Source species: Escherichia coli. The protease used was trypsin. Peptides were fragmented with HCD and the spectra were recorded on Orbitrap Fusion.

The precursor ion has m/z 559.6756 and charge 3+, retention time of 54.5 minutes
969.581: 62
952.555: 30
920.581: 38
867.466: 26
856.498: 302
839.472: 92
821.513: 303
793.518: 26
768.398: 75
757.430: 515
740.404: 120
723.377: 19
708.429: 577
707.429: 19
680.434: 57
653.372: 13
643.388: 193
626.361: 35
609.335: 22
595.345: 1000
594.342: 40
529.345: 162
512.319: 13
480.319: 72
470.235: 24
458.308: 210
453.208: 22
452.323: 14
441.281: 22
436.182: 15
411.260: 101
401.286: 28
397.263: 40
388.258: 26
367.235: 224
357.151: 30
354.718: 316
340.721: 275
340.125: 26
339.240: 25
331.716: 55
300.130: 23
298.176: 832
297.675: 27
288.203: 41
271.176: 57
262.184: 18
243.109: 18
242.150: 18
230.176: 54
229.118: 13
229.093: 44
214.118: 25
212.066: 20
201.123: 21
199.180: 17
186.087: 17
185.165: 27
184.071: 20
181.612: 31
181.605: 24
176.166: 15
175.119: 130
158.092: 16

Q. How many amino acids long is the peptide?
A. Number of residues: 13.

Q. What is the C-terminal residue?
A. Arginine (R)

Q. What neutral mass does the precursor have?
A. Computed: 1676.005 Da. Method: (m/z − 1.00728) × 3.

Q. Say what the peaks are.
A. 175.119 y(1) +R; 288.203 y(2) +I; 401.286 y(3) +L; 458.308 y(4) +G; 529.345 y(5) +A; 643.388 y(6) +N; 757.430 y(7) +N; 856.498 y(8) +V; 969.581 y(9) +L; 367.235 b(1) +[TMT6plex]-H; 480.319 b(2) +I; 595.345 b(3) +D; 298.176 b(3) 2+; 708.429 b(4) +I; 354.718 b(4) 2+; 821.513 b(5) +L; 411.260 b(5) 2+; 920.581 b(6) +V; 158.092 y(1)-NH3; 271.176 y(2)-NH3; 441.281 y(4)-NH3; 512.319 y(5)-NH3; 626.361 y(6)-NH3; 740.404 y(7)-NH3; 839.472 y(8)-NH3; 952.555 y(9)-NH3; 339.240 a(1); 452.323 a(2); 680.434 a(4); 793.518 a(5); 186.087 internal-NA; 201.123 internal-ID-CO; 214.118 internal-VN; 229.093 internal-NN; 229.118 internal-ID; 242.150 internal-AGL; 243.109 internal-NAG; 300.130 internal-NNA; 357.151 internal-NNAG

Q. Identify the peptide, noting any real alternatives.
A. [TMT6plex]-HIDILVNNAGLIR
Estimated probability: 99%